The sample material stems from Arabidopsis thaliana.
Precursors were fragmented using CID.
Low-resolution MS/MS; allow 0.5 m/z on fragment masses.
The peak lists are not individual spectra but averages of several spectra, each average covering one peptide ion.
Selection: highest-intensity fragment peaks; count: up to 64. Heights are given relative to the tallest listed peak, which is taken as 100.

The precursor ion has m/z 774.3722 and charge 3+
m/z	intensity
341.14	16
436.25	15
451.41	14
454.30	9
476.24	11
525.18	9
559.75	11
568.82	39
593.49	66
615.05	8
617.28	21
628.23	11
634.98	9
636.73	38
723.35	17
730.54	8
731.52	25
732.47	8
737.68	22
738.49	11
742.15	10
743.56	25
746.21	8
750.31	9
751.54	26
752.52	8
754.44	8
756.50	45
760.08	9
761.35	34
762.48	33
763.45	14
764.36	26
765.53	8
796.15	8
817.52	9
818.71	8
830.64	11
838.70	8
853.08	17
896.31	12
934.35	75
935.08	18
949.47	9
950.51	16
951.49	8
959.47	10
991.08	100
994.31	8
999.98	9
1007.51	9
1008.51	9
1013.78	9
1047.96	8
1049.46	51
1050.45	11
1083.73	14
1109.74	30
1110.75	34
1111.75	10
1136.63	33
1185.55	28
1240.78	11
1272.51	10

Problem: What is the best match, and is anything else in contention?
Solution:
* [iTRAQ8plex]-C[Carbamidomethyl]LEDAGVSPEEVNYINAH (0.99)

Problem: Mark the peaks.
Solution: 341.14 -> y3; 436.25 -> y4-H2O; 454.30 -> y4; 568.82 -> b8++; 593.49 -> y10++; 617.28 -> y5; 636.73 -> y11++; 731.52 -> y6; 732.47 -> y6 M+1; 746.21 -> b11++; 750.31 -> y14++; 796.15 -> b12++; 830.64 -> y7; 853.08 -> b13++; 934.35 -> b14++; 950.51 -> b6; 951.49 -> b6 M+1; 959.47 -> y8; 991.08 -> b15++; 1047.96 -> b16++; 1049.46 -> b7; 1050.45 -> b7 M+1; 1083.73 -> b17++; 1136.63 -> b8; 1185.55 -> y10; 1272.51 -> y11

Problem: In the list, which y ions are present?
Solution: y3, y4, y5, y6, y7, y8, y10, y11 and y14.

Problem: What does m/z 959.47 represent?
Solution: The peak at m/z 959.47 is y8: the last 8 residues (EVNYINAH), charge 1+.

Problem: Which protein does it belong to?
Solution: 3-oxoacyl-[acyl-carrier-protein] synthase I, chloroplastic (KAS1, P52410), residues 347 to 364.

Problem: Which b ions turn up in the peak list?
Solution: b6, b7, b8, b11, b12, b13, b14, b15, b16 and b17.